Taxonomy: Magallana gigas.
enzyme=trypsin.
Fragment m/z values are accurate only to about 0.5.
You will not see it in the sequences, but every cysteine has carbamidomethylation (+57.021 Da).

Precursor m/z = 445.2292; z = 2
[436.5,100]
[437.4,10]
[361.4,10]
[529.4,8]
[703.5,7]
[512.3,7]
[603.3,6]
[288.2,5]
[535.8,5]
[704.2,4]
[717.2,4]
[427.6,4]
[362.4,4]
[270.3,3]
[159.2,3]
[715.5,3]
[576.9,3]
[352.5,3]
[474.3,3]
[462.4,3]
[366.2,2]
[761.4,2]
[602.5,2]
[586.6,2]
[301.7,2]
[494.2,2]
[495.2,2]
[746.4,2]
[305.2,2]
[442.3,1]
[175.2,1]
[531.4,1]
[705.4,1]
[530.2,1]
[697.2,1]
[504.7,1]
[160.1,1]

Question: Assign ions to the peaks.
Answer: 175.2 y1; 270.3 b3-H2O; 288.2 b3; 301.7 y4²⁺; 352.5 y5²⁺; 361.4 y2; 436.5 prec-H2O²⁺; 474.3 y3; 512.3 b5-NH3; 529.4 b5; 530.2 b5 M+1; 602.5 y4; 703.5 y5; 715.5 b6

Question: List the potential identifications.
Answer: DATQLWR
Chance of being right: 98%
Close rivals: n/a

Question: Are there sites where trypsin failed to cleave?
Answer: It has none.

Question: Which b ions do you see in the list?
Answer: b3, b5 and b6.